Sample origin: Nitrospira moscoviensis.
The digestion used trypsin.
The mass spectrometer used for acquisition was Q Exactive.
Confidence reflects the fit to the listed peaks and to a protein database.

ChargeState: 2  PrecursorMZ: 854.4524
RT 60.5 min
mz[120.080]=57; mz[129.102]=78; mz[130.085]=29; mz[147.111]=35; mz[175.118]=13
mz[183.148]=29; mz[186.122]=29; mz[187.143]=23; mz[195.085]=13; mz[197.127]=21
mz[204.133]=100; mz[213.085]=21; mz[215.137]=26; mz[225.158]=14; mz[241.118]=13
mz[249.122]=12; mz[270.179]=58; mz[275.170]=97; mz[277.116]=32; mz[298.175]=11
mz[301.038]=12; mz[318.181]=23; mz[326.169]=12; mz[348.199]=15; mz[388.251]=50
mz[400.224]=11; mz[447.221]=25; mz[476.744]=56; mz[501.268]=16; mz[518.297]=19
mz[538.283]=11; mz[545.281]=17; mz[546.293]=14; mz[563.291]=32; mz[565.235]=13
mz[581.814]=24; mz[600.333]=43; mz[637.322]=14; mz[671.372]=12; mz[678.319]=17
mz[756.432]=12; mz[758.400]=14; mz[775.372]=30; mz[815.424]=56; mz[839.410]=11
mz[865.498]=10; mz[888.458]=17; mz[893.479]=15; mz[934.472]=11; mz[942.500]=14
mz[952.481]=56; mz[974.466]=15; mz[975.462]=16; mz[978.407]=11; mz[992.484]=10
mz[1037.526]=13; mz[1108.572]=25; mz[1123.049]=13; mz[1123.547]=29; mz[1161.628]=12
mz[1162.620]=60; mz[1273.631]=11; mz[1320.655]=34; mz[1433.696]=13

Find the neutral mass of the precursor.
1706.890 Da, where the mass equals 2 times (m/z − 1.00728).

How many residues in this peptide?
Number of residues: 17.

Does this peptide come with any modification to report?
No.

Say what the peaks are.
147.111: y1 +K; 204.133: y2 +G; 275.170: y3 +A; 388.251: y4 +I; 600.333: y6 +PD; 671.372: y7 +A; 758.400: y8 +S; 815.424: y9 +G; 952.481: y10 +H; 476.744: y10^2; 1162.620: y12 +PI; 581.814: y12^2; 270.179: b3 +VGL; 546.293: b5 +FE; 756.432: b7 +PI; 893.479: b8 +H; 1037.526: b10 +GS; 1108.572: b11 +A; 1320.655: b13 +PD; 130.085: y1-NH3; 186.122: y2-H2O; 934.472: y10-H2O; 1273.631: y13-H2O; 637.322: y13-H2O^2; 129.102: a2; 518.297: a5; 195.085: int HG; 213.085: int PD; 249.122: int FE-CO; 277.116: int FE; 318.181: int GLF; 326.169: int PDI; 348.199: int PIH; 447.221: int GLFE; 563.291: int PIHGSA; 120.080: imm(F)

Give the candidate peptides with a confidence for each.
* VGLFEPIHGSAPDIAGK	99%

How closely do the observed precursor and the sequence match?
Calc. m/z 854.4569, error -5.2 ppm.

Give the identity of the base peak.
What appears at m/z 204.133 is y2, namely the last 2 residues (GK), charge 1+.

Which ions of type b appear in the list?
b3, b5, b7, b8, b10, b11 and b13.

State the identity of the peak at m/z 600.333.
m/z 600.333: y6, the last 6 residues (PDIAGK), charge 1+.